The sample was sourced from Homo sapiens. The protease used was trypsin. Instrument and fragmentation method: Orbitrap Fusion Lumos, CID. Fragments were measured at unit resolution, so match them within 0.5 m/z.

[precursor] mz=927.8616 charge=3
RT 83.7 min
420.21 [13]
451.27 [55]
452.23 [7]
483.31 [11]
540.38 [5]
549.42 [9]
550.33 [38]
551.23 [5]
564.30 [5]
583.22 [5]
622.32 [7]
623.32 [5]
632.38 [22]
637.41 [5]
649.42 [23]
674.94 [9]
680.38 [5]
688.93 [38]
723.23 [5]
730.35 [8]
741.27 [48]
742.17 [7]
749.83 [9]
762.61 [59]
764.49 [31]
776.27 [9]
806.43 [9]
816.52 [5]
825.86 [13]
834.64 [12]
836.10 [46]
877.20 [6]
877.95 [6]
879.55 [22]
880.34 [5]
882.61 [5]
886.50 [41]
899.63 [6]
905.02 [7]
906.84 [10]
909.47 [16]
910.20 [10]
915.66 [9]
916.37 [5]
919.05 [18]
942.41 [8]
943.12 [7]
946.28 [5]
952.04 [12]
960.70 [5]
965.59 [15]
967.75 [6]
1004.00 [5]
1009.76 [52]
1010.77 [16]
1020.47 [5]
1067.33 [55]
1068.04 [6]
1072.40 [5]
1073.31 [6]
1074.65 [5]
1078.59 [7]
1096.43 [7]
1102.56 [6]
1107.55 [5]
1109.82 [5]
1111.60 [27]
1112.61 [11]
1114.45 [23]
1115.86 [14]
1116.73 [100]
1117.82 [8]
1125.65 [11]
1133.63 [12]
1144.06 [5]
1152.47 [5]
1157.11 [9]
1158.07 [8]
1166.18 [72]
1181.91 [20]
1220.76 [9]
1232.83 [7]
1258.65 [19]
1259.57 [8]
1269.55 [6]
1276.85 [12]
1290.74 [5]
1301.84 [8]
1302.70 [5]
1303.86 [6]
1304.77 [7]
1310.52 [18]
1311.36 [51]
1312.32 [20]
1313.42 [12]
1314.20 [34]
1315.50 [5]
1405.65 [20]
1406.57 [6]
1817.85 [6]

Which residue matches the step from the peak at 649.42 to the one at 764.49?
The gap comes to 115.07. The residue that fits is aspartate (D), residue mass 115.03.

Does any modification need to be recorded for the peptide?
Yes, the peptide bears a TMTpro tag on the N-terminus, a TMTpro tag on K3 and a TMTpro tag on K16.

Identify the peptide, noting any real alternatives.
[TMTpro]-DLK[TMTpro]PSNIFFTMDDVVK[TMTpro] (confidence 0.99)

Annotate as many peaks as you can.
420.21 [b1] | 451.27 [y1] | 452.23 [y1 iso1] | 483.31 [b3++] | 550.33 [y2] | 551.23 [y2 iso1] | 632.38 [y3-NH3 or b6++] | 649.42 [y3] | 688.93 [b7++] | 762.61 [b8++] | 764.49 [y4] | 836.10 [b9++] | 879.55 [y5] | 886.50 [b10++] | 909.47 [y13++] | 943.12 [b11-H2O++] | 952.04 [b11++] | 965.59 [b3] | 1009.76 [b12++] | 1067.33 [b13++] | 1107.55 [b14-H2O++] | 1111.60 [y7] | 1112.61 [y7 iso1] | 1116.73 [b14++] | 1157.11 [b15-H2O++] | 1166.18 [b15++] | 1181.91 [y15++] | 1258.65 [y8] | 1259.57 [y8 iso1] | 1405.65 [y9] | 1406.57 [y9 iso1]

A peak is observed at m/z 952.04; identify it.
At m/z 952.04 the ion is b11++, which denotes the first 11 residues (DLKPSNIFFTM), charge 2+.

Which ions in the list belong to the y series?
y1, y2, y3, y4, y5, y7, y8, y9, y13 and y15.

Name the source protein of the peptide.
Eukaryotic translation initiation factor 2-alpha kinase 3 (EIF2AK3, Q9NZJ5), residues 937 to 952.

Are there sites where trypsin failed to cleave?
No, none.